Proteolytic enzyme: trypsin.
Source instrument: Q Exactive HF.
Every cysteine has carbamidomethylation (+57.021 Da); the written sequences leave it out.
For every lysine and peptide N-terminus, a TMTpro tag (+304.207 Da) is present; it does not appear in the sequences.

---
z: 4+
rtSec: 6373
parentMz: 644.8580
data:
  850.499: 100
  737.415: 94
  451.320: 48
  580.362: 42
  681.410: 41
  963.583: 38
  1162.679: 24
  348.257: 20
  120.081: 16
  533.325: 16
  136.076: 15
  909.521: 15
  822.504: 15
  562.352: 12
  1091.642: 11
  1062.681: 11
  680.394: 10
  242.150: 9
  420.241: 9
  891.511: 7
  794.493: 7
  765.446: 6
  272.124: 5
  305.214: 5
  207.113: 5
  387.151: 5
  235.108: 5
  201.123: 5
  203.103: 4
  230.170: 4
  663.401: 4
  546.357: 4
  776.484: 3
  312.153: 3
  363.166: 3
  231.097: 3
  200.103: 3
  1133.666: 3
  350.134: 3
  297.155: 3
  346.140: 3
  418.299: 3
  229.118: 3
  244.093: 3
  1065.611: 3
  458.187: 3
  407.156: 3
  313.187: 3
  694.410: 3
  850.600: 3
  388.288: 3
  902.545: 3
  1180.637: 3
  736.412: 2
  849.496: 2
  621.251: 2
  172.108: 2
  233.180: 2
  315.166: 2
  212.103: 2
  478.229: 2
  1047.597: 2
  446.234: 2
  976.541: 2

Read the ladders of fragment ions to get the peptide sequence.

For precursor m/z 644.8580 and charge 4+: neutral mass 2575.403 Da.

The y ions, taken from the C-terminus, build up from water plus a proton (19.018):
y1 451.320: +432.302 = K(+304.21)
y2 580.362: +129.042 = E
y3 681.410: +101.048 = T
y4 794.493: +113.083 = L/I
y5 909.521: +115.028 = D
y? 1065.611: +156.090 = a gap that could be R, or G + V
y? 1180.637: +115.026 = D
Delta (MH+ - last y): 1395.77 = residues not identified by this step

Reading the b ions from the N-terminus, with a proton (1.007) as the start:
b1 420.241: +419.234 = D with the terminal +304.21
b2 533.325: +113.084 = L/I
b3 680.394: +147.069 = F
b4 737.415: +57.021 = G
b5 850.499: +113.084 = L/I
b6 963.583: +113.084 = L/I
b7 1091.642: +128.059 = Q
b8 1162.679: +71.037 = A

Given the precursor mass, the b ion at 1162.679 and the y ion at 1180.637 break bonds that are 234.10 apart: a gap that could be A + Y, or F + S, or H + P

These steps get as far as DLFGLLQA<gap 234.10>D<gap 156.090>DLTEK, leaving the gaps open. Leu and Ile weigh the same, so both are written L.

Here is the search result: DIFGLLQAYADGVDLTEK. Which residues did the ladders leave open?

The gap of 234.10 is YA, calculated 234.100.
The gap of 156.090 is GV, calculated 156.090.
Whole peptide: calculated 2575.403 Da, measured 2575.403.

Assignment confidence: 99%
Annotation: immonium F = 120.081, immonium Y = 136.076, internal QA-CO = 172.108, internal QA = 200.103, internal DL-CO = 201.123, internal TE-CO = 203.103, internal AY-CO = 207.113, internal DL = 229.118, internal TE = 231.097, internal AY = 235.108, internal LQ = 242.150, internal ADG = 244.093, internal DGV = 272.124, intact tag = 305.214, internal LQA = 313.187, internal YAD = 350.134, internal QAY = 363.166, internal DGVD = 387.151, internal YADG = 407.156, b1+ = 420.241, y1+ = 451.320, b2+ = 533.325, y2-H2O+ = 562.352, y2+ = 580.362, y3-H2O+ = 663.401, b3+ = 680.394, y3+ = 681.410, b4+ = 737.415, y4-H2O+ = 776.484, y4+ = 794.493, a5+ = 822.504, b5+ = 850.499, y5-H2O+ = 891.511, y5+ = 909.521, b6+ = 963.583, y7-H2O+ = 1047.597, y7+ = 1065.611, b7+ = 1091.642, b8+ = 1162.679, y8+ = 1180.637